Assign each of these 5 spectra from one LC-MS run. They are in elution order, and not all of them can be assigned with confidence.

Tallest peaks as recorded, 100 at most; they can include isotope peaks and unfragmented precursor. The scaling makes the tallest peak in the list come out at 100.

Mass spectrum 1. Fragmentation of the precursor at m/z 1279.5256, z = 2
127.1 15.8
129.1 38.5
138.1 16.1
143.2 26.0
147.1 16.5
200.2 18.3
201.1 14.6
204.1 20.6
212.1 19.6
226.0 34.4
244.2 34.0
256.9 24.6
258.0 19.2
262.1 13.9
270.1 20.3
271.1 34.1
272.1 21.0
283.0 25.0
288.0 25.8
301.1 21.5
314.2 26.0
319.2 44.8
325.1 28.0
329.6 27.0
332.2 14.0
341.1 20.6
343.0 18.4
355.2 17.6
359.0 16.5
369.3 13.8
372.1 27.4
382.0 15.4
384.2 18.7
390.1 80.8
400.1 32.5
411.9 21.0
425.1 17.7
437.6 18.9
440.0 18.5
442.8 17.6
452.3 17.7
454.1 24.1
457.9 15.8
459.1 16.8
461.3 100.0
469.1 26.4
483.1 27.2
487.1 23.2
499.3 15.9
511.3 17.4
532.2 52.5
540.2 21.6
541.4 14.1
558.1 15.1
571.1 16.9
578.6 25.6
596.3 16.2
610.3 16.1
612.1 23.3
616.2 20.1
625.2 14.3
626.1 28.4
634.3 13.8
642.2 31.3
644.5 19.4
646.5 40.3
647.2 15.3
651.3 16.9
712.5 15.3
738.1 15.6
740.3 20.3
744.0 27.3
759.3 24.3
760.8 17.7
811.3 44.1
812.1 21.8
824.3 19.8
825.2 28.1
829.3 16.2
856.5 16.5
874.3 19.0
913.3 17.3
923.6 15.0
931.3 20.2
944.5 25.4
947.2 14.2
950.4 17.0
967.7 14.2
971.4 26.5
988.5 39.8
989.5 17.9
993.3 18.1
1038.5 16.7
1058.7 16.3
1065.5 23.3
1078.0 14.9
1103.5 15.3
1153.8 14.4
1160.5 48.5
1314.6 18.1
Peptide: AAEAGETGAATS(+79.97)ATEGDNNNNAAAGDK
Confidence in the match: toss-up
Not ruled out: AAEAGETGAATSAT(+79.97)EGDNNNNAAAGDK (long shot); AAEAGETGAAT(+79.97)SATEGDNNNNAAAGDK (long shot); AAEAGET(+79.97)GAATSATEGDNNNNAAAGDK (long shot)
Protein match: ATP-dependent RNA helicase SUB2 (SUB2, A6ZXP4)
Peaks accounted for under the best match:
y1-H2O 129.1
b2 143.2
y1 147.1
a3 244.2
y2 262.1
y3 319.2
b4-H2O 325.1
b4 343.0
y4 390.1
b5 400.1
y5 461.3
b6-H2O 511.3
y6 532.2
y7 646.5
b9-H2O 740.3
b10-H2O 811.3
b10-H2O M+1 812.1
b10 829.3
y9 874.3
y10-NH3 971.4
y10 988.5
y10 M+1 989.5
y11 1103.5
y12 1160.5

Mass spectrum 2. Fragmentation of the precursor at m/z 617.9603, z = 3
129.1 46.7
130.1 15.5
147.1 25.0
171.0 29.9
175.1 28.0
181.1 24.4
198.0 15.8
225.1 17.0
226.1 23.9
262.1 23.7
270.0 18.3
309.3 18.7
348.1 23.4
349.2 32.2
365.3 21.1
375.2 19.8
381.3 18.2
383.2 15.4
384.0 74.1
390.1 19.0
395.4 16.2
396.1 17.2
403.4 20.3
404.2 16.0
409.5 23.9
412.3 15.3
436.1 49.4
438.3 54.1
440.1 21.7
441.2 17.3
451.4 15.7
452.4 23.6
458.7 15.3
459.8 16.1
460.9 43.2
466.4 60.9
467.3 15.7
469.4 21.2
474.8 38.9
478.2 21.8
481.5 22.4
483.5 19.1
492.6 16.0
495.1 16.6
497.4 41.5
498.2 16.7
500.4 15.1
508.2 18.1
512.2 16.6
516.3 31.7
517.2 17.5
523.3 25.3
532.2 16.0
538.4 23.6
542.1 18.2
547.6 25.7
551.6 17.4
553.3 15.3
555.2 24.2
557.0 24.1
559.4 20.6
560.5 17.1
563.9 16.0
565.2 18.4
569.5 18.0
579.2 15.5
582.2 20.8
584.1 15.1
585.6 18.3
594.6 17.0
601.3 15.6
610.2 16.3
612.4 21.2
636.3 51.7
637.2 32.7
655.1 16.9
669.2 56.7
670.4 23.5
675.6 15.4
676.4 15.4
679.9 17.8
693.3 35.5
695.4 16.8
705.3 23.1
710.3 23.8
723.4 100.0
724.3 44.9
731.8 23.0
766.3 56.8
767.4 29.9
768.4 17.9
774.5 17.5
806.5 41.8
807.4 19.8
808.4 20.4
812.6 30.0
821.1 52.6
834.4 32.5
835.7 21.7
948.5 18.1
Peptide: IGGTHSGLT(+79.97)PQSSISSDK
Confidence in the match: very likely
Not ruled out: nothing close
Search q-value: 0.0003
Protein match: Uncharacterized protein YMR196W (YMR196W, Q04336)
Peaks accounted for:
y1-H2O 129.1
y1 147.1
b2 171.0
y2 262.1
y3 349.2
y4 436.1
y9^2 474.8
b11-H3PO4^2 or y10-H3PO4^2 516.3
y5-NH3 532.2
b6 553.3
y10^2 or b11^2 565.2
parent-H3PO4^3 585.6
b7 610.2
y6 636.3
y7-H2O or b8-H2O 705.3
y7 or b8 723.4
y17-H3PO4^2 821.1
y9 948.5

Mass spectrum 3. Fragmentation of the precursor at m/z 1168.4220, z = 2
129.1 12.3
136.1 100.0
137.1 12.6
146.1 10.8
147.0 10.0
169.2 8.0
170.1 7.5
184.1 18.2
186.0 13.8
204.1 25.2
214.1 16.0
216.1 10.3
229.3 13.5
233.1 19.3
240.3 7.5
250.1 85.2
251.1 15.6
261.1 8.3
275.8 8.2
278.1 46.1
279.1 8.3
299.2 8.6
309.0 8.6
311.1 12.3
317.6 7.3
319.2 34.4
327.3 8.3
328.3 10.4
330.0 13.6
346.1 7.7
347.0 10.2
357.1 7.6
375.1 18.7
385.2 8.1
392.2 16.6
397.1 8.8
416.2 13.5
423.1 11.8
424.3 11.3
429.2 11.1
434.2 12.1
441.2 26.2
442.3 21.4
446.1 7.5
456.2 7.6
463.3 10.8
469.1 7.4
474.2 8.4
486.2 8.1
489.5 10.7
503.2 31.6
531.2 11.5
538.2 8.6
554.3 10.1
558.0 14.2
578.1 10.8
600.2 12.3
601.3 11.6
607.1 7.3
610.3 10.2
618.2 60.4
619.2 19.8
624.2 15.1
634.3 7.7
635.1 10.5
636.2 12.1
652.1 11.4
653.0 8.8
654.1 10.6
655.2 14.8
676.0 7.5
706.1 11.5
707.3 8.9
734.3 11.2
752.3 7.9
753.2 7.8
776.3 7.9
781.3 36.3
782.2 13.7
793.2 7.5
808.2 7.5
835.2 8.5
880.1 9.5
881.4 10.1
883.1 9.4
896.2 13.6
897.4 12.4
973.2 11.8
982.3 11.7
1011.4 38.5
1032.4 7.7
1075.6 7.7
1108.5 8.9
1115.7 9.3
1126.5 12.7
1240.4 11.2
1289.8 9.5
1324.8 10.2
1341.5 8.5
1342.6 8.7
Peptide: NYYNNVETNDDDYDS(+79.97)DDGK
Confidence in the match: near certain
Not ruled out: nothing close
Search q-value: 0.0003
Protein match: SIT4-associating protein SAP190 (SAP190, P36123)
Peaks accounted for:
y1-H2O 129.1
immonium Y 136.1
y2-H2O 186.0
y2 204.1
a2 250.1
b2-NH3 261.1
b2 278.1
y3 319.2
y4-H2O 416.2
b3-H2O 423.1
y4 434.2
b3 441.2
y5-H3PO4 503.2
b4-NH3 538.2
y6-H3PO4 618.2
y6-H3PO4 M+1 619.2
b5-NH3 652.1
y7-H3PO4 781.3
y7-H3PO4 M+1 782.2
y8-H3PO4 896.2
y9-H3PO4 1011.4
y10-H3PO4 1126.5
y11-H3PO4 1240.4
y12-H3PO4 1341.5
b11 1342.6

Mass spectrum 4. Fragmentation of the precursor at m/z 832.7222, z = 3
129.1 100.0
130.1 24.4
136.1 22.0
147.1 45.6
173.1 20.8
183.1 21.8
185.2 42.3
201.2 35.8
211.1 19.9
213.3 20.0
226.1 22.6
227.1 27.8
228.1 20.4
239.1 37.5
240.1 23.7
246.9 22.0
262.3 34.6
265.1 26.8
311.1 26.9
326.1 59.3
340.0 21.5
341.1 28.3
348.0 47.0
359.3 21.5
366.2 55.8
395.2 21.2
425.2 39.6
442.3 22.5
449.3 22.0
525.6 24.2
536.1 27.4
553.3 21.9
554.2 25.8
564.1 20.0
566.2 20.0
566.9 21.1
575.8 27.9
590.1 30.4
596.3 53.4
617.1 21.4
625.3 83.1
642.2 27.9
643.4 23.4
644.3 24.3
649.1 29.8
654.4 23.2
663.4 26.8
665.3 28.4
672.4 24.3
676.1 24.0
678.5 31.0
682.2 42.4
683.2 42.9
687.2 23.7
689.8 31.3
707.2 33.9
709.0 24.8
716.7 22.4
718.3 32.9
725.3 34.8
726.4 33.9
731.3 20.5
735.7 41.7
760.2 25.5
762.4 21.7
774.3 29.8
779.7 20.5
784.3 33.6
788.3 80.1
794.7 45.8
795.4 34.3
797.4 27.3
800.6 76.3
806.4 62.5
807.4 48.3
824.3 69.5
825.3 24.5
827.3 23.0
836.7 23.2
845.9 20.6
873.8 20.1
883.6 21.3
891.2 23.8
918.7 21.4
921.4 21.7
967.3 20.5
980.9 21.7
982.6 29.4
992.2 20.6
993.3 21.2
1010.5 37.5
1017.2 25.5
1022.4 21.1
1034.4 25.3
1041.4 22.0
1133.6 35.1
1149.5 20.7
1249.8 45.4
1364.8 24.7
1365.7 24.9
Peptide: EVHTNQDPLDVS(+79.97)ASKIQEYDK
Confidence in the match: very likely
Not ruled out: EVHTNQDPLDVSAS(+79.97)KIQEYDK (long shot)
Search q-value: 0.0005
Peaks accounted for under the best match:
y1-H2O 129.1
immonium Y 136.1
y1 147.1
a2 201.2
y3^2 213.3
y2 262.3
b3 366.2
y3 425.2
y4 554.2
y5-NH3 or y11-H2O^2 665.3
y5 682.2
b20^3 784.3
y13^2 788.3
b7-H2O 806.4
b7 824.3
b7 M+1 825.3
b8 921.4
y8 1010.5
y18-H3PO4^2 1017.2
b9 1034.4
b10 1149.5

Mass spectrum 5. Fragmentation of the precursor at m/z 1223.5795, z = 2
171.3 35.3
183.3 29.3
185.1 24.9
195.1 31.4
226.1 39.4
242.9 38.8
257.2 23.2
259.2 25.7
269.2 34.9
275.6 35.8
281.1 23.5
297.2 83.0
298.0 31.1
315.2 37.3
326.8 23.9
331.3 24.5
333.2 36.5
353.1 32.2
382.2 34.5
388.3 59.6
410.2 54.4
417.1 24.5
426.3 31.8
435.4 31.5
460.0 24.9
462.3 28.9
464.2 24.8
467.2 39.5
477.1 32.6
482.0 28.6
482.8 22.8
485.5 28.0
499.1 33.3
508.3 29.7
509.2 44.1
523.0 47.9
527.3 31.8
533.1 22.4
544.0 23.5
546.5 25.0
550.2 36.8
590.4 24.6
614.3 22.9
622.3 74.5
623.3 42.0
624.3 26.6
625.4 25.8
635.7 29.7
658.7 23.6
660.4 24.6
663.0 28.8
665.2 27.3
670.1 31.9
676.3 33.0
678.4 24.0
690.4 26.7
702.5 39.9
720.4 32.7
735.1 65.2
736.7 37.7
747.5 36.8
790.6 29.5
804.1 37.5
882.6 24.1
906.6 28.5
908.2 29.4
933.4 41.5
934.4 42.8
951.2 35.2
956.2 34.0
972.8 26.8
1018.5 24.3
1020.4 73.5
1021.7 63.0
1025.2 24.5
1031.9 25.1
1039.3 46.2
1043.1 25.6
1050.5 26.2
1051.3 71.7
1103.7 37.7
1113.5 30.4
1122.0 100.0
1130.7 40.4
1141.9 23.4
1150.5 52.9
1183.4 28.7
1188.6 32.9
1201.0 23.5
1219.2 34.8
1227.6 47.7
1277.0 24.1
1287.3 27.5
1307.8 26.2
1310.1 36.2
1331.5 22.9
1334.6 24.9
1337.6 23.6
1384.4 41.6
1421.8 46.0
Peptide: TS(+79.97)PSPAQLYSWQSPTLSFSGPK
Confidence in the match: likely
Not ruled out: T(+79.97)SPSPAQLYSWQSPTLSFSGPK (long shot); TSPS(+79.97)PAQLYSWQSPTLSFSGPK (long shot)
Protein match: BEM1-interacting protein 2 (BOI2, P39969)
Peaks accounted for under the best match:
y2-H2O 226.1
y4 388.3
b5 550.2
y6 622.3
y9 933.4
y10 1020.4
b9 1025.2
y12 1334.6
y13 1421.8

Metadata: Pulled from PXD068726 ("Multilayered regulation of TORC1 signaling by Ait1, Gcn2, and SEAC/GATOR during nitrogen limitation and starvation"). The sample analysed here came from Saccharomyces cerevisiae. The study examines how the TORC1 regulators Ait1, Gcn2 and SEAC/GATOR tune TORC1 signalling in budding yeast as cells shift from glutamine to proline medium and then to complete nitrogen starvation. Phosphoproteomics, with total protein measured from the enrichment flow-through, is compared across mutant strains and nitrogen conditions. Digestion of the proteins employed trypsin. These spectra were measured on Orbitrap Fusion Lumos. Fragment tolerance: 0.5 m/z.